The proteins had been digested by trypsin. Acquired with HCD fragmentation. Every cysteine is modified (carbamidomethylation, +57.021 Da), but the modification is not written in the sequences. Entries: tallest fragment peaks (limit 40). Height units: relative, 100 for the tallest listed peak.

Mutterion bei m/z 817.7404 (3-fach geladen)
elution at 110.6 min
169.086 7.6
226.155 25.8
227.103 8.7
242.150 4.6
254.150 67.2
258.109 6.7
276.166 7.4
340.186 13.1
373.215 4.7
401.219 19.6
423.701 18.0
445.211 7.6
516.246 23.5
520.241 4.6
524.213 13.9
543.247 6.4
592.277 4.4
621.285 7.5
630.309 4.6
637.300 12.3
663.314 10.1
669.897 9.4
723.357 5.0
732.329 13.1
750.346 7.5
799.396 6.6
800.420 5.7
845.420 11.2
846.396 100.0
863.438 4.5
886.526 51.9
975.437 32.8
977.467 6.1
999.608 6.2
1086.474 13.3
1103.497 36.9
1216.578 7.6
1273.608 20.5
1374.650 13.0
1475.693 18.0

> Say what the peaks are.
276.166 -> y2, 520.241 -> y4, 621.285 -> y5, 846.396 -> y7, 423.701 -> y7(2+), 975.437 -> y8, 1103.497 -> y9, 1216.578 -> y10, 1273.608 -> y11, 637.300 -> y11(2+), 1374.650 -> y12, 1475.693 -> y13, 254.150 -> b2, 401.219 -> b3, 516.246 -> b4, 663.314 -> b5, 750.346 -> b6, 863.438 -> b7, 1086.474 -> y9-17, 543.247 -> y9-18(2+), 732.329 -> b6-18, 845.420 -> b7-18, 226.155 -> a2, 227.103 -> EP internal, 242.150 -> IQ internal, 258.109 -> QE internal

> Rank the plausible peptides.
[Carbamyl]-PLFDFSLITTGIQEPQTDETR (very strong, 99%)

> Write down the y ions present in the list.
y2, y4, y5, y7, y8, y9, y10, y11, y12 and y13.

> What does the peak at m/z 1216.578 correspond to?
Peak m/z 1216.578 -> y10: the last 10 residues (IQEPQTDETR), charge 1+.

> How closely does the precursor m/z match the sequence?
The theoretical m/z is 817.7395, which gives an error of +1.2 ppm.